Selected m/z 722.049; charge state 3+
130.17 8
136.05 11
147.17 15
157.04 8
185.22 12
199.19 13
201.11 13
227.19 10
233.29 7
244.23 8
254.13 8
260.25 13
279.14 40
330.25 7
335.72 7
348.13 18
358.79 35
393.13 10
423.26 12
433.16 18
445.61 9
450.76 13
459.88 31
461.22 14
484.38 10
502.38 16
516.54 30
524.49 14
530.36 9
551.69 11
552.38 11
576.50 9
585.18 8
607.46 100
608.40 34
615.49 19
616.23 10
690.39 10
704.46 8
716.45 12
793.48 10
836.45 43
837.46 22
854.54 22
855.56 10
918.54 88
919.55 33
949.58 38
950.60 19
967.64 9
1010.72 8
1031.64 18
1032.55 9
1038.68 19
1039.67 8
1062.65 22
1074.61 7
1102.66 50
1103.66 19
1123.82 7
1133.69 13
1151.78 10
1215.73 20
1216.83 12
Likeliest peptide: RPTM(ox)LTSDLALINDPSYLK
Estimated probability: 99%
Molecular formula: C95H158N24O31S
Calculated mass: 2163.1246 Da
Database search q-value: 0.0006
Precursor neutral mass: 2163.125 Da
Residues the ladder does not order: R1-P2, T3-M4, L5-T6, S7-D8, N13-D14, P15-S16
Identified fragments:
| m/z | ion |
|---|---|
| 607.46 | y5 |
| 918.54 | b8 |
| 1102.66 | b10 |
| 836.45 | y7 |
| 949.58 | y8 |
| 358.79 | b6 2+ |
| 919.55 | b8 iso1 |
| 459.88 | b8 2+ |
| 516.54 | b9 2+ |
| 837.46 | y7 iso1 |
| 1062.65 | y9 |
| 1215.73 | b11 |
| 950.60 | y8 iso1 |
| 1103.66 | b10 iso1 |
| 1031.64 | b9 |
| 502.38 | b4 |
| 147.17 | y1 |
| 1133.69 | y10 |
| 260.25 | y2 |
| 1216.83 | b11 iso1 |
| 423.26 | y3 |
| 716.45 | b6 |
| 136.05 | imm(Y) |
| 484.38 | b4-H2O |
| 1032.55 | b9 iso1 |
| 254.13 | b2 |
| 704.46 | y6-H2O |
| 130.17 | y1-NH3 |
| 1074.61 | a10 |

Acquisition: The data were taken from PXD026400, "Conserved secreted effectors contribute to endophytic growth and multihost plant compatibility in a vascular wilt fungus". The sample derives from Fusarium oxysporum f. sp. lycopersici 4287. Recorded for this sample: strain: 4287; extract: secreted proteins, 3 kDa cutoff concentrate, in-gel trypsin digest. The digestion used trypsin. Instrument used: LTQ Orbitrap Elite. MS2 resolution: low (0.5 m/z tolerance).